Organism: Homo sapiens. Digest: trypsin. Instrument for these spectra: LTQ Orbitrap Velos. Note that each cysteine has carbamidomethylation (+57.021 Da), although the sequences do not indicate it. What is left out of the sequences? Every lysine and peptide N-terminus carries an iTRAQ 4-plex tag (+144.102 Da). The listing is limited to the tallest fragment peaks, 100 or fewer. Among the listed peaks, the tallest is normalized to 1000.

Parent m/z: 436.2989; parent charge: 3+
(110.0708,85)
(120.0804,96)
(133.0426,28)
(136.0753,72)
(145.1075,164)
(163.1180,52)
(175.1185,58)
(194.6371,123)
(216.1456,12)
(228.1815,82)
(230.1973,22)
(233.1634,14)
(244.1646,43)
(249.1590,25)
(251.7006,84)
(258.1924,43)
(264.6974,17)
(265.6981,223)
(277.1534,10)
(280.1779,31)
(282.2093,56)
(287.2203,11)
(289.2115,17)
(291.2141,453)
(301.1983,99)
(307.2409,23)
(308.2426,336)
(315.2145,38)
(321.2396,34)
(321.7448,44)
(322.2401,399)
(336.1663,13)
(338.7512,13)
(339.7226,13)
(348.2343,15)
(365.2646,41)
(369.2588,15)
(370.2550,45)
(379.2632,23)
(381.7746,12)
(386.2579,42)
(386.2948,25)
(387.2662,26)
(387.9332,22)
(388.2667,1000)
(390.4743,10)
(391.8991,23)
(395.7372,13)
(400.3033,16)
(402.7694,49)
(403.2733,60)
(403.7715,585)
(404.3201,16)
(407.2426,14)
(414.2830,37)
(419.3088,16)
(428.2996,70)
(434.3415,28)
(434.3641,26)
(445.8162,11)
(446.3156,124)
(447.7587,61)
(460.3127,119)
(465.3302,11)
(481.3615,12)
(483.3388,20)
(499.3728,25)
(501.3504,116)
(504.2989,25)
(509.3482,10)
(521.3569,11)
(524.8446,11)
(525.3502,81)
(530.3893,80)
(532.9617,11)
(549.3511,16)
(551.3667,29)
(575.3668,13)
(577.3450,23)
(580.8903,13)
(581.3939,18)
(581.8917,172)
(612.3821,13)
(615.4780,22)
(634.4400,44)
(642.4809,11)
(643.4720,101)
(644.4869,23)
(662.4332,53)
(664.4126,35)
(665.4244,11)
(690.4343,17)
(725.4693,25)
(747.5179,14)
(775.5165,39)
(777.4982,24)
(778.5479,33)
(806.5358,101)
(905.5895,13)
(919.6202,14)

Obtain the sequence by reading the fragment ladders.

The precursor m/z of 436.2989 at charge 3+ translates to a neutral mass of 1305.875 Da.

For the y series, read from the C-terminus and start from water plus a proton (19.018):
y1 291.2141: +272.1963 = K(+144.10)
y2 388.2667: +97.0526 = P
y3 501.3504: +113.0837 = L/I
y4 664.4126: +163.0622 = Y
y5 777.4982: +113.0856 = L/I
From the final y ion to the full peptide (MH+): 529.38 = a gap that may be K(+144.10) + L/I, after taking off the terminal +144.10 (this step gives no order)

The b-ion series, read from the N-terminus, with a start of 1.007 (one proton):
b1 258.1924: +257.1851 = L/I with the terminal +144.10
b2 530.3893: +272.1969 = K(+144.10)
b3 643.4720: +113.0827 = L/I
b4 806.5358: +163.0638 = Y
b5 919.6202: +113.0844 = L/I
From: last b ion; to: whole peptide (MH+ - H2O); difference: 369.25 = a gap that may be K(+144.10) + P (this step gives no order)

The matched peptide is LKLYLPK, calculated mass 1305.875 Da. These steps cannot tell L from I.

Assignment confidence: 99%
Explained peaks: 136.0753 immonium Y, 145.1075 intact tag, 194.6371 y2^2+, 230.1973 a1, 249.1590 internal LY-28, 258.1924 b1, 265.6981 b2^2+, 277.1534 internal LY, 291.2141 y1, 322.2401 b3^2+, 370.2550 y2-18, 388.2667 y2, 403.7715 b4^2+, 460.3127 b5^2+, 483.3388 y3-18, 501.3504 y3, 525.3502 y6^2+, 530.3893 b2, 549.3511 internal KLY, 615.4780 a3, 643.4720 b3, 662.4332 internal KLYL, 664.4126 y4, 665.4244 y4 isotope, 777.4982 y5, 778.5479 a4, 806.5358 b4, 919.6202 b5